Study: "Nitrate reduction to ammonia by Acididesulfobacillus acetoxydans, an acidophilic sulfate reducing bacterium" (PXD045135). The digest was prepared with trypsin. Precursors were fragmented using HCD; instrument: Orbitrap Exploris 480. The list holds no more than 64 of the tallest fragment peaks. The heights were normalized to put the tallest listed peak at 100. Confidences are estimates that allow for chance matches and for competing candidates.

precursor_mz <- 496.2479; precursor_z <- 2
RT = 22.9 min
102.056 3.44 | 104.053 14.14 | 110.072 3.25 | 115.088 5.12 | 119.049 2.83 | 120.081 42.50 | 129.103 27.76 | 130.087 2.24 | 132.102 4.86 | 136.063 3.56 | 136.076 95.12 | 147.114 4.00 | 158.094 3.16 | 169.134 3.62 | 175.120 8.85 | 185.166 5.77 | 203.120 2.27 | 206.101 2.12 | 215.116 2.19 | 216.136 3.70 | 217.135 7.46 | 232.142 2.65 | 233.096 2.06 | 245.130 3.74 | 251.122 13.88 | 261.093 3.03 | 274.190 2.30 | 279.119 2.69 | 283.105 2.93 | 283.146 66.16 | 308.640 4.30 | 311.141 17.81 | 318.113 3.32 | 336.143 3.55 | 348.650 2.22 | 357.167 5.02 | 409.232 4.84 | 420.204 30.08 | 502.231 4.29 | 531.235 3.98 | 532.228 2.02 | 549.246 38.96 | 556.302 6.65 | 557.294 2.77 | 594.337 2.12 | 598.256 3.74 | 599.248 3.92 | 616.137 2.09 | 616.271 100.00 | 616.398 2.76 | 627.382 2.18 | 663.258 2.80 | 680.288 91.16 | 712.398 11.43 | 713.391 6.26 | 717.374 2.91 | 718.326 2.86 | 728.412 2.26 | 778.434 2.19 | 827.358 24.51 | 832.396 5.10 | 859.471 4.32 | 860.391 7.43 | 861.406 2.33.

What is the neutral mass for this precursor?
Evaluating 2 × (m/z − 1.00728) gives 990.481 Da.

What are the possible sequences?
ERSENPFL 90%

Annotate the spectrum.
  102.06 a1+
  120.08 Imm-F
  132.10 y1+
  308.64 b5++
  348.65 b6-NH3++
  357.17 b6++
  502.23 b4+
  598.26 b5-H2O+
  599.25 b5-NH3+
  616.27 b5+
  832.40 a7+
  860.39 b7+
Likely also present: YFMEGMGR, charge 2, m/z 495.72; its peaks: y1+ 175.12, y2+ 232.14, b2+ 311.14, y4+ 420.20, y5+ 549.25, y6+ 680.29, y7+ 827.36